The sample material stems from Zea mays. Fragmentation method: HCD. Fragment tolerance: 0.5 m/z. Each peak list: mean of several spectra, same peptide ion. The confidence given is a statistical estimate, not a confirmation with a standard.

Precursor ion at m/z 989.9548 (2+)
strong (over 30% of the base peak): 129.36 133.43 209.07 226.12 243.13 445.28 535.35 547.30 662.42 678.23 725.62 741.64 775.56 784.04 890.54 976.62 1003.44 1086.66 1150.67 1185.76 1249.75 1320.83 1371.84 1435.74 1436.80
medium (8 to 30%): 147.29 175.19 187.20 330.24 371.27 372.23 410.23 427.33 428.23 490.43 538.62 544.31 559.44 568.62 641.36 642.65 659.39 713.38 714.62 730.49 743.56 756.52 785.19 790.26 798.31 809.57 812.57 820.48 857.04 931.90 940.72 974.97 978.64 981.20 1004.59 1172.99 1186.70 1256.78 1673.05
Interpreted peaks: 147.29 (y1) | 490.43 (y4) | 547.30 (y5) | 662.42 (y6) | 775.56 (y7) | 890.54 (y8) | 1003.44 (y9) | 1150.67 (y10) | 1249.75 (y11) | 1320.83 (y12) | 1435.74 (y13) | 243.13 (b2) | 330.24 (b3) | 445.28 (b4) | 544.31 (b5) | 659.39 (b6) | 730.49 (b7) | 976.62 (b9) | 371.27 (y3-H2O) | 372.23 (y3-NH3) | 226.12 (b2-NH3) | 427.33 (b4-H2O) | 428.23 (b4-NH3) | 641.36 (b6-H2O) | 713.38 (b7-NH3) | 812.57 (b8-NH3) | 981.20 (precursor-H2O^2) | 1004.59 (y9 iso1) | 1436.80 (y13 iso1)
Hits:
* NQSDVDAVM[+15.9949]LDIDGTQNK (very strong, 99%)
Calculated monoisotopic mass: 1977.8949 Da
Share of listed intensity explained: 53%
Bonds covered: 14 of 17
Stretches of unproven order: N1-Q2, T15-N17